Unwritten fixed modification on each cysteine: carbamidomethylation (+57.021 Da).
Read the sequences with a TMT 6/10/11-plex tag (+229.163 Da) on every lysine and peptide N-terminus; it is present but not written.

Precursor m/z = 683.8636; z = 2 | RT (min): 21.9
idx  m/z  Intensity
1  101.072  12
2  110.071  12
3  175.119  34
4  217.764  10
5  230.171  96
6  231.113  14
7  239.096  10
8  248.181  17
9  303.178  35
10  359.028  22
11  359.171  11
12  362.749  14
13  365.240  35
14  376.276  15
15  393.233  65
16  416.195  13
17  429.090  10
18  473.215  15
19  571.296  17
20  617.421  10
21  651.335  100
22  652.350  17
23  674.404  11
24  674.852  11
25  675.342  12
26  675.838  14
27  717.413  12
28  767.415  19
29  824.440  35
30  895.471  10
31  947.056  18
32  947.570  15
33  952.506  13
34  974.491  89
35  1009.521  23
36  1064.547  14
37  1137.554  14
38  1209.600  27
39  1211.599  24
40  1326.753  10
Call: YPAISSSEQR
Confidence: 0.90
Close rivals: nothing close
PTMs: only the fixed ones
Chemical formula: C56[13C]4H96N15[15N]O20
Error: +2.6 ppm
Cleavages seen: 4 of 9
Protein: Elongation factor for RNA polymerase II (Ell, D4A753)
Residues: 496-505
Species: Rattus norvegicus
Precursor neutral mass: 1365.713 Da
Residues the ladder does not order: P2-I4, S5-E8
Peaks accounted for:
- cleaved tag, 230.17
- y9, 974.49
- b1, 393.23
- y2, 303.18
- a1, 365.24
- y1, 175.12
- b8, 1064.55
- immonium Q, 101.07
- precursor-H2O^2+, 674.85
- b4, 674.40

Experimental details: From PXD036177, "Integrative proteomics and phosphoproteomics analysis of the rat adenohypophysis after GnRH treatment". Sampled organism(s): Rattus norvegicus. The sample: material: adenohypophysis; multiplexed conditions: negative control and GnRH (gonadorelin) treated. For digestion, trypsin was used. The instrument was Q Exactive HF, and the fragmentation method was HCD.